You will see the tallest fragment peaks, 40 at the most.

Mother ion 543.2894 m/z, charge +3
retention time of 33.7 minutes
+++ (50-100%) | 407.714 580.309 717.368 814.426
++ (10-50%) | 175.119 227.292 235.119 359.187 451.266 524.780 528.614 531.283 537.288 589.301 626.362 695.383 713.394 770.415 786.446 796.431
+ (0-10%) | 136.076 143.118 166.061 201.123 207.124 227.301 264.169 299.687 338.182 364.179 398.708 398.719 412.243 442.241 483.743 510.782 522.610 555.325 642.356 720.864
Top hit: GLRDIASTPHELYR
Probability correct: 99%
Formula: C71H114N22O22
Theoretical neutral mass: 1626.8478 Da
Matched intensity: 74%
Bonds covered: 10 of 13
Protein: Collagen alpha-2(VI) chain (COL6A2, P12110)
Protein positions: 200-213
Taxon: Homo sapiens
Precursor neutral mass: 1626.846 Da
Order not shown by the fragments: G1-D4
Peak annotations: imm Y at 136.08, a(2)+ at 143.12, y(1)+ at 175.12, int. PH-CO at 207.12, int. PH at 235.12, y(2)+ at 338.18, y(5)++ at 359.19, y(6)-H2O++ at 398.71, b(8)-H2O++ at 398.72, y(6)++ at 407.71, b(4)+ at 442.24, y(3)+ at 451.27, b(10)++ at 524.78, prec-H2O+++ at 537.29, b(5)+ at 555.33, y(4)+ at 580.31, b(11)++ at 589.30, b(6)+ at 626.36, b(7)-H2O+ at 695.38, b(7)+ at 713.39, y(5)+ at 717.37, y(12)-NH3++ at 720.86, b(8)-H2O+ at 796.43, prec++ at 814.43

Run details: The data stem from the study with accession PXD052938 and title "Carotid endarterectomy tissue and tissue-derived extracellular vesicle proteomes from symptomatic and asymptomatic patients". Species of origin: Homo sapiens. Peptides were generated by digestion with trypsin. For these measurements the instrument was Orbitrap Exploris 480 and fragmentation was done by HCD.